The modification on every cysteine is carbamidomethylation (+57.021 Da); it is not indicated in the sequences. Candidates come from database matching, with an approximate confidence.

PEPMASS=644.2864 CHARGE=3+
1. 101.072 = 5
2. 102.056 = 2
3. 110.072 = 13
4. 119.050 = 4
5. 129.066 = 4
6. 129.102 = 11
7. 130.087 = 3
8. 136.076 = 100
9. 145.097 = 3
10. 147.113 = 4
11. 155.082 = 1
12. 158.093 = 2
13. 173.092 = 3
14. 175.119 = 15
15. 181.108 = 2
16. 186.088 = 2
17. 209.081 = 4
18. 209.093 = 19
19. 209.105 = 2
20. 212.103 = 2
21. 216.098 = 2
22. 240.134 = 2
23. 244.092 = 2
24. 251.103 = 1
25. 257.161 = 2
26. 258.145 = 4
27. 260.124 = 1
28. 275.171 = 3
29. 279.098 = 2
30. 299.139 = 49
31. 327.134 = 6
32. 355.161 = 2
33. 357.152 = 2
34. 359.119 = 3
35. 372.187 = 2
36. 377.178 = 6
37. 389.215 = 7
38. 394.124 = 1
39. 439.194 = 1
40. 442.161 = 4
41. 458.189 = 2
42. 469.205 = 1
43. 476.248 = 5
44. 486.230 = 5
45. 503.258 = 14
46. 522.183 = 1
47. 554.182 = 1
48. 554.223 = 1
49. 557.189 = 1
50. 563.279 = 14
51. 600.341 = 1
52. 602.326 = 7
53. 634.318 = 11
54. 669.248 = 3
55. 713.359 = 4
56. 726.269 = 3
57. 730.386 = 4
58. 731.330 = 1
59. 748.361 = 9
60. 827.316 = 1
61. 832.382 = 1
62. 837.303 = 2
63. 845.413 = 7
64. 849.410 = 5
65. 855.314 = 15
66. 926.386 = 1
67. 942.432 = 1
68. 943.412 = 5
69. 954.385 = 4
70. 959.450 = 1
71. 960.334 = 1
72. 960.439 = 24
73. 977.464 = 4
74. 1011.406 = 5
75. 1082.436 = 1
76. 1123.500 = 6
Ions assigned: [(175.119, "y1 +R"), (377.178, "y3 +SD"), (476.248, "y4 +V"), (563.279, "y5 +S"), (634.318, "y6 +A"), (748.361, "y7 +N"), (849.410, "y8 +T"), (977.464, "y10 +GA"), (173.092, "b2 +TA"), (439.194, "b4 +EH"), (554.223, "b5 +D"), (669.248, "b6 +D"), (726.269, "b7 +G"), (855.314, "b8 +E"), (954.385, "b9 +V"), (1011.406, "b10 +G"), (1082.436, "b11 +A"), (158.093, "y1-NH3"), (731.330, "y7-NH3"), (832.382, "y8-NH3"), (959.450, "y10-H2O"), (960.439, "y10-NH3"), (155.082, "b2-H2O"), (837.303, "b8-H2O"), (145.097, "a2"), (827.316, "a8"), (926.386, "a9"), (240.134, "int(ASV-H2O)"), (258.145, "int(ASV)"), (372.187, "int(NASV)"), (102.056, "immonium E"), (110.072, "immonium H")]
Rank 1: TAEHDDGEVGATNASVSDR
Assignment confidence: 99%
Alternative assignments: -
Modifications: none | Molecular formula: C75H119N25O35 | Monoisotopic mass: 1929.8300 Da | Observed mass: 1929.837 Da | Residues the ladder does not order: T1-A2, E3-H4, S17-D18

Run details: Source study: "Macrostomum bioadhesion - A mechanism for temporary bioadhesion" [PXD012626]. The biological material was derived from Macrostomum lignano. Experimental condition: strain: DV1; material: tail tissue; extract: deglycosylated. Proteins were proteolysed with trypsin. How were the spectra acquired? On Q Exactive, using HCD.